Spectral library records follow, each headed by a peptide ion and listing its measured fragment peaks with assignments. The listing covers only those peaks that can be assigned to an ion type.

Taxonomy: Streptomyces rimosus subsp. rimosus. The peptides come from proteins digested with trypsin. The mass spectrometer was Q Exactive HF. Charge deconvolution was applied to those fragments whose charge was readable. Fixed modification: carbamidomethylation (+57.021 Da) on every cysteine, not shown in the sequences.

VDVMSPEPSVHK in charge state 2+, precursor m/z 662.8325
<peaks>
  102.055=0.19 imm E
  110.072=0.87 imm H
  129.103=0.76 y1-H2O
  130.087=0.30 y1-NH3
  147.113=0.66 y1
  187.108=0.21 a2
  215.103=0.58 b2
  284.172=0.27 y2
  314.171=0.44 b3
  567.330=0.78 y5
  793.420=1.00 y7
  880.456=0.71 y8
  1011.494=0.43 y9
</peaks>
P(correct): 0.99

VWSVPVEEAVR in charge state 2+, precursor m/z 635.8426
<peaks>
  102.055=0.03 imm E
  158.093=0.08 y1-NH3
  159.092=0.09 imm W
  169.134=0.04 internal-VP-CO
  175.120=0.12 y1
  197.129=0.03 internal-VP
  201.088=0.03 internal-EA
  258.161=0.17 a2
  286.156=0.22 b2
  326.173=0.03 internal-PVE
  345.225=0.04 y3
  355.177=0.28 b3-H2O
  373.188=0.11 b3
  454.246=0.03 b4-H2O
  474.271=0.05 y4
  526.252=0.03 internal-PVEEA
  603.309=0.03 y5
  702.382=0.04 y6
  782.411=0.04 y7-NH3
  799.433=1.00 y7
  898.503=0.07 y8
  985.534=0.53 y9
</peaks>
P(correct): 0.99